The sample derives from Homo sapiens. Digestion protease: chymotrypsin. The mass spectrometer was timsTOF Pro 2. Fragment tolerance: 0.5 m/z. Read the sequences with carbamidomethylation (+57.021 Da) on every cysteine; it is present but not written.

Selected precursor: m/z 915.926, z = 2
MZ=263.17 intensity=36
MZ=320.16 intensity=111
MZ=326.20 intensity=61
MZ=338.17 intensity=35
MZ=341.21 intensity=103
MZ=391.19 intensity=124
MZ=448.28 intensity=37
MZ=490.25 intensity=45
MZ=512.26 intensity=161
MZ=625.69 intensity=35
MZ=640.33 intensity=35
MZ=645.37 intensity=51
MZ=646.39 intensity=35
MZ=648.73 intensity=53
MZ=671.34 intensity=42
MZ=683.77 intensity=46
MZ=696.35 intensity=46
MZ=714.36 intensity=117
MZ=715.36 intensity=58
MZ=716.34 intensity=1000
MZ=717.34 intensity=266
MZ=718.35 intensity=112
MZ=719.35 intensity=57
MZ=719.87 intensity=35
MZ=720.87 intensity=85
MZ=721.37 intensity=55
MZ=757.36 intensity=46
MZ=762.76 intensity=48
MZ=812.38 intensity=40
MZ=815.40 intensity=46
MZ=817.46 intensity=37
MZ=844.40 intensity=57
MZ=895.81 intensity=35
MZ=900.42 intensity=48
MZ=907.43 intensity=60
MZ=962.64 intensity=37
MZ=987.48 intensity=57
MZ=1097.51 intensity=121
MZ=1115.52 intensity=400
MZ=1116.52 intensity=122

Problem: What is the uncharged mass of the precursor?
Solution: In daltons, 1829.837, from (m/z − 1.00728) × 2.

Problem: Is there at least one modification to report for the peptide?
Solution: No.

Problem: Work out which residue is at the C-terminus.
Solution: Tryptophan, written W.

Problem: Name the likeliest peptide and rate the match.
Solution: TAPAPEFTATQPEVADW
Posterior probability: 99%

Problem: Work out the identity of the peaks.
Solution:
716.34 y(6)
1115.52 b(11)
717.34 y(6) iso1
391.19 y(3)
1116.52 b(11) iso1
1097.51 b(11)-H2O
714.36 b(7)
320.16 y(2)
341.21 b(4)
715.36 b(7) iso1
987.48 b(10)
844.40 y(7)
815.40 b(8)
696.35 b(7)-H2O
490.25 y(4)

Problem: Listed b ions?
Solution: b4, b7, b8, b10 and b11.